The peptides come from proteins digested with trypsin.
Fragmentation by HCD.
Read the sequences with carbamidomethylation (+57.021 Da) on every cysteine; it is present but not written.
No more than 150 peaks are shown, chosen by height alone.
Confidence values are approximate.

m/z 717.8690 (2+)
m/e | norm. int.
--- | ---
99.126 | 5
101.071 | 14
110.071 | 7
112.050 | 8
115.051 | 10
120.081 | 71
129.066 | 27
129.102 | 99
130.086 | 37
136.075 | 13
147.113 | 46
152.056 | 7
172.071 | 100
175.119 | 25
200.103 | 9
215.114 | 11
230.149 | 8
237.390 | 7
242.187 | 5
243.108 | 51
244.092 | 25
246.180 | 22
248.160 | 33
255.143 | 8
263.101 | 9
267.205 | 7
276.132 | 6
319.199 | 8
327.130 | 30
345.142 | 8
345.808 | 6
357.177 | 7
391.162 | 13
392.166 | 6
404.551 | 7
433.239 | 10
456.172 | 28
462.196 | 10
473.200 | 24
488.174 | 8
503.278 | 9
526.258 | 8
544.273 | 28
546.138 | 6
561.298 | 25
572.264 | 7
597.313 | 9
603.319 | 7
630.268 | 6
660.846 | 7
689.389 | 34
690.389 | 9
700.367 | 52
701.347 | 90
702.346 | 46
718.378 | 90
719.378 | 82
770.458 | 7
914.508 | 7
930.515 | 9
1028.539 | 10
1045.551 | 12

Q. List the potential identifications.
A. [Carbamyl]-AGAFDQLKQNATK (high, 99%)

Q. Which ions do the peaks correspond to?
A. 101.071 (Imm-Q); 115.051 (b1); 120.081 (Imm-F); 129.066 (GA internal); 129.102 (y1-H2O); 130.086 (y1-NH3); 147.113 (y1); 172.071 (b2); 215.114 (a3); 230.149 (y2-H2O); 242.187 (LK internal); 243.108 (b3); 244.092 (DQ internal); 248.160 (y2); 263.101 (FD internal); 276.132 (GAF internal); 319.199 (y3); 357.177 (DQL internal); 391.162 (FDQ internal); 392.166 (FDQ internal isotope); 433.239 (y4); 462.196 (AFDQ internal); 544.273 (y5-NH3); 561.298 (y5); 660.846 (y12++); 689.389 (y6); 690.389 (y6 isotope); 1028.539 (y9-NH3); 1045.551 (y9)

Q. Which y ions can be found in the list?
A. y1, y2, y3, y4, y5, y6, y9 and y12.

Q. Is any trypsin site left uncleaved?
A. 1, after K8.

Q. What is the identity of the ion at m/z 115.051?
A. The identity of the m/z 115.051 peak is b1: the first residue (A), charge 1+.